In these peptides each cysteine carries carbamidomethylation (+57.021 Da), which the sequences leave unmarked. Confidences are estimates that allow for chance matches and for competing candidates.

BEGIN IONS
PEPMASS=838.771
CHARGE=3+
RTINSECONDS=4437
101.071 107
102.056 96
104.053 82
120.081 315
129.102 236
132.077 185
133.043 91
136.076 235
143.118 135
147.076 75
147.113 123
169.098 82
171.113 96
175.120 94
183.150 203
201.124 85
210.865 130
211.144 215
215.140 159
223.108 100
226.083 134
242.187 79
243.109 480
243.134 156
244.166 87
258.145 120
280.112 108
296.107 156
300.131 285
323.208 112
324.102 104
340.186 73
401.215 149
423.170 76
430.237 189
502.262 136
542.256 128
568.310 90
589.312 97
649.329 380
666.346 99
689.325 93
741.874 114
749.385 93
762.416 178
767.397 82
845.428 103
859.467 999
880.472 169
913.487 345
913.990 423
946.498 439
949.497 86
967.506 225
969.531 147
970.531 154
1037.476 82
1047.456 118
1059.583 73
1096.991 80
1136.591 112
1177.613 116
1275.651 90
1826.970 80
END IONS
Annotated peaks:
- 101.071: immonium Q
- 102.056: immonium E
- 120.081: immonium F
- 143.118: internal GI-CO
- 171.113: internal GI
- 175.120: y1
- 183.150: internal PI-CO
- 201.124: internal LS
- 211.144: internal PI
- 215.140: internal TL
- 226.083: b2-NH3
- 243.109: b2
- 243.134: internal IE
- 300.131: b3
- 323.208: internal PPK
- 401.215: y3
- 430.237: y7++
- 502.262: y4
- 542.256: b5
- 649.329: y5
- 666.346: internal PPKDLD
- 689.325: b6
- 762.416: y6
- 859.467: y7
- 913.487: y16++
- 913.990: y16++ isotope
- 946.498: y8
- 1059.583: y9
- 1136.591: y20++
- 1275.651: y11
Candidate sequences:
* NQGIEFPPKDLDTLSPIFTPER (99%)
PTMs: none | Cleavages seen: 13 of 21 | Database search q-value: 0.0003 | Source protein: TOM1-like protein 2 isoform X1 (LOC116306054, A0A6P8IXP1) | Position in protein: 146-167 | Neutral mass: 2513.291 Da | Order not shown by the fragments: N1-Q2, I4-E5, P7-L11, D12-T13, P20-E21

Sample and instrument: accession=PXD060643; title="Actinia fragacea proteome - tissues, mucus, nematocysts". This sample is of Actinia fragacea origin. Recorded for this sample: extract: SDT buffer protein extract, trypsin digest. Cleavage enzyme: trypsin. Run on Q Exactive HF, fragmented with HCD.